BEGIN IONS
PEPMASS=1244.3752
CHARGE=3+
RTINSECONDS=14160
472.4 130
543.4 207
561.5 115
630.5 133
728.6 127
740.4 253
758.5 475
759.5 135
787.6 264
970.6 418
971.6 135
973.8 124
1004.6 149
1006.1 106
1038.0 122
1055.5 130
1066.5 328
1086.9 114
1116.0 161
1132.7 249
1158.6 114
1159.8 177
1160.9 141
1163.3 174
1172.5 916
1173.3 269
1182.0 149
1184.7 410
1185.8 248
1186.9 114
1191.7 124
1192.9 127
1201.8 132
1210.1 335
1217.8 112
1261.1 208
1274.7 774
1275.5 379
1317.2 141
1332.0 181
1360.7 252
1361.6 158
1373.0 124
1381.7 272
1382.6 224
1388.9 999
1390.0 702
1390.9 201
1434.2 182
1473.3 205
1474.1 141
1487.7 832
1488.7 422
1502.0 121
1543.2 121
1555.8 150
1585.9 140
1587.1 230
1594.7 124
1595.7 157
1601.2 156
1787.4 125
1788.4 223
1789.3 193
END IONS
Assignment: [+229.1629]-ELASQPDVDGFLVGGASLK[+229.1629]PE[+14.0157]FVDIINAK[+229.1629] [65%]; [+229.1629]-ELASQPDVDGFLVGGASLK[+229.1629]PEFVD[+14.0157]IINAK[+229.1629] [20%]
Same sequence; the site is what is uncertain.
Protein match: Triosephosphate isomerase (Tpi1, P17751); Protein positions: 220-248
Identified fragments (first sequence): 472.4 b2; 543.4 b3; 561.5 y3; 630.5 b4; 740.4 b5-H2O; 758.5 b5; 759.5 b5 M+1; 787.6 y5; 970.6 b7; 971.6 b7 M+1; 973.8 y13++; 1038.0 y15++; 1066.5 y16++; 1116.0 y17++; 1163.3 b19-H2O++ or y18-H2O++; 1172.5 y18++ or b19++; 1184.7 b9; 1185.8 b9 M+1; 1274.7 y20++; 1332.0 y21++; 1381.7 y22++; 1388.9 y10; 1390.0 y10 M+1; 1473.3 b24++; 1487.7 y24++; 1502.0 b12; 1585.9 b26++

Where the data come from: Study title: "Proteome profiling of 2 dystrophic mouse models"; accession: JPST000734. Derived from Mus musculus. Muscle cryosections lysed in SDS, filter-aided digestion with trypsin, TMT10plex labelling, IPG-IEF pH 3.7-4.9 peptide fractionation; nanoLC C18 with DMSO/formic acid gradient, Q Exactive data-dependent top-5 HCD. The sample was digested using trypsin. Acquisition: CID on Q Exactive. Expect fragment mass errors of up to 0.5 m/z.